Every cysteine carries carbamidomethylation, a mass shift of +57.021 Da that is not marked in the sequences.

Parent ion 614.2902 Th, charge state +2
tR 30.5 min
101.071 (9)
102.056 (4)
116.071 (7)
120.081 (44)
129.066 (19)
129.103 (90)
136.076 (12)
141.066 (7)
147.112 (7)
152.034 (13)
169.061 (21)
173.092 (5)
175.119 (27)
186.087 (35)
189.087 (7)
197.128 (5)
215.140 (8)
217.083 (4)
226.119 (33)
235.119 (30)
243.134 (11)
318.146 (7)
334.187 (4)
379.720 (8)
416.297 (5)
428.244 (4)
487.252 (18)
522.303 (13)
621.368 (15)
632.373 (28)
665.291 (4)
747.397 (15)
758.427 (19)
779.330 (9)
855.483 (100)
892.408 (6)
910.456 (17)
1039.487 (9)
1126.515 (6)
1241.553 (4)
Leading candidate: STFLNTACGEK
Match confidence: 0.90
Modified residues: only the fixed ones
Calculated monoisotopic mass: 1226.5601 Da
Intensity explained: 27%
Bond coverage: 5 of 10
Precursor neutral mass: 1226.566 Da
Assignments: imm E 102.056 | imm F 120.081 | y1-H2O 129.103 | y1 147.112 | b2 189.087 | b3-H2O 318.146 | y6 665.291 | y7 779.330 | y8 892.408 | y9 1039.487
Likely interfering peptide: GQLEATDSEYDSEKLR/3 at m/z 614.29, with y1 175.119 | b2 186.087 | y3 416.297 | y5 632.373 | y6 747.397 | y7 910.456 | y10 1241.553

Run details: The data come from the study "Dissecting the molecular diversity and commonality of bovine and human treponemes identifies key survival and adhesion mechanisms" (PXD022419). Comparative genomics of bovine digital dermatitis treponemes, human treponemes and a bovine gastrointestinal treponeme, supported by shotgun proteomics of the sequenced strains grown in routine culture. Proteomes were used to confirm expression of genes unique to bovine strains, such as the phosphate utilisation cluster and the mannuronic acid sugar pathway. The sample: organism: Treponema pedis; material: cell pellet. Digestion enzyme: trypsin. Instrument of acquisition: Q Exactive.